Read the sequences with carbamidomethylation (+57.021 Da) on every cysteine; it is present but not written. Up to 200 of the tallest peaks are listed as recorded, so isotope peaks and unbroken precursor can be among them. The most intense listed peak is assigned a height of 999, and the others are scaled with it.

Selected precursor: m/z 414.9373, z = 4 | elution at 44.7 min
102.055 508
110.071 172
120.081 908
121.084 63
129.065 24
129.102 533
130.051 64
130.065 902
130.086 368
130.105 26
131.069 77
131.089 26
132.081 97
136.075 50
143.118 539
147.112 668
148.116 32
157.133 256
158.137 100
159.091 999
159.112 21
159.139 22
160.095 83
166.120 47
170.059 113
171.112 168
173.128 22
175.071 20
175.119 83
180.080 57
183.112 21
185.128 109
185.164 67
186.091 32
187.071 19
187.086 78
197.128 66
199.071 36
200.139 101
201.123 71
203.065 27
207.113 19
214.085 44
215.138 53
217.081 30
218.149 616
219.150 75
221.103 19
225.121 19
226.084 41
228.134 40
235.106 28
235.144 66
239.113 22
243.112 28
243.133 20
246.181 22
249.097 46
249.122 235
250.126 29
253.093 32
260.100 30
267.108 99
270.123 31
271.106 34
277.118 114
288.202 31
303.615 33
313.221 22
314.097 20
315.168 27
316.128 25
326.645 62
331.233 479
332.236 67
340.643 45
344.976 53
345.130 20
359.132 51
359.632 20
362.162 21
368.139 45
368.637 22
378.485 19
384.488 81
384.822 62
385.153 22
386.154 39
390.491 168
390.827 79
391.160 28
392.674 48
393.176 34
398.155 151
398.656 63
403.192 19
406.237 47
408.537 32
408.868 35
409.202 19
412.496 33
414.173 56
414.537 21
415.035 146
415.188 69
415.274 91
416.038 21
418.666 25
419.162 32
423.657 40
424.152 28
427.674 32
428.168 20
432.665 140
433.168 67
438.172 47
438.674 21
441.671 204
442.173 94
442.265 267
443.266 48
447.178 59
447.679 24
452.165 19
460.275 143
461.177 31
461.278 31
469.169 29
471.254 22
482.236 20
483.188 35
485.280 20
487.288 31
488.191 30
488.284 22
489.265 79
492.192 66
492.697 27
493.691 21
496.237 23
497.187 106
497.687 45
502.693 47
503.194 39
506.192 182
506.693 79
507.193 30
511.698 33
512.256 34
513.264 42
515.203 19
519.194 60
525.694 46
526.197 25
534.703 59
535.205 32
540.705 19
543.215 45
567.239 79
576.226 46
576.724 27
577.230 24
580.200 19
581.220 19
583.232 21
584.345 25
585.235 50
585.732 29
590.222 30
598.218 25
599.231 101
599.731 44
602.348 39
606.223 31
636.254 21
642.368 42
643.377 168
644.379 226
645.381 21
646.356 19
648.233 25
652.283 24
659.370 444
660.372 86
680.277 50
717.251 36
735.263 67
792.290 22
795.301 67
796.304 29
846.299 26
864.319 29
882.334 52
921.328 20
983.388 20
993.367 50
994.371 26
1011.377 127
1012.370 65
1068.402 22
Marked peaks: 102.055 = E immonium; 110.071 = H immonium; 120.081 = F immonium; 121.084 = F immonium 13C; 129.102 = y1-H2O; 130.086 = y1-NH3; 131.089 = y1-NH3 13C; 147.112 = y1; 148.116 = y1 13C; 157.133 = internal-LA-CO; 159.091 = W immonium; 160.095 = W immonium 13C; 166.120 = y3^2; 175.071 = internal-DS-CO; 185.128 = internal-LA; 199.071 = internal-SE-H2O; 200.139 = y2-H2O; 201.123 = y2-NH3; 203.065 = internal-DS; 215.138 = internal-EL-CO; 217.081 = internal-SE; 218.149 = y2; 225.121 = internal-EL-H2O; 239.113 = internal-EH-CO; 243.133 = internal-EL; 249.097 = internal-EH-H2O; 249.122 = a2; 250.126 = a2 13C; 253.093 = internal-HD; 267.108 = internal-EH; 277.118 = b2; 313.221 = y3-H2O; 315.168 = y5-NH3^2; 316.128 = internal-EW; 331.233 = y3; 332.236 = y3 13C; 340.643 = b5^2; 398.155 = b6^2; 398.656 = b6^2 13C; 432.665 = b7-H2O^2; 433.168 = b7-H2O^2 13C; 441.671 = b7^2; 442.173 = b7^2 13C; 442.265 = y4-H2O; 443.266 = y4-H2O 13C; 460.275 = y4; 461.278 = y4 13C; 469.169 = internal-EHDS; 497.187 = b8-H2O^2; 497.687 = b8-H2O^2 13C; 506.192 = b8^2; 506.693 = b8^2 13C; 507.193 = b8^2 13C2; 519.194 = internal-HEHD; 543.215 = b4; 590.222 = b9-H2O^2; 599.231 = b9^2; 599.731 = b9^2 13C; 646.356 = y5; 652.283 = a5; 680.277 = b5; 795.301 = b6; 796.304 = b6 13C; 864.319 = b7-H2O; 882.334 = b7; 983.388 = a8; 993.367 = b8-H2O; 994.371 = b8-H2O 13C; 1011.377 = b8
Sequence: FEHEHDSEWELAK
Posterior probability: 99%
Modifications: none | Chemical formula: C74H101N19O25 | Error: -0.9 ppm | Explained intensity: 56% | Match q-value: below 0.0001 | From protein: Lipoxygenase (AXG93_2507s1220, A0A176W5K5) | Residues: 611-623 | Protein's organism: Marchantia polymorpha | Residues the ladder does not order: F1-E2, H3-E4

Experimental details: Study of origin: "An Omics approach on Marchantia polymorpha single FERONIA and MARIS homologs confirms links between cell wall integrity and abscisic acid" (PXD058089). Material from Marchantia polymorpha was analysed. Experimental condition: run type: fraction series; material: thallus with rhizoids; pooled conditions: Tak-1, Tak-2, Mpfer-1, Mpmri-1; extract: strong cation exchange fractionation; fraction: SCX fraction 8. Proteolytic enzyme: trypsin. Acquired on Q Exactive Plus with HCD.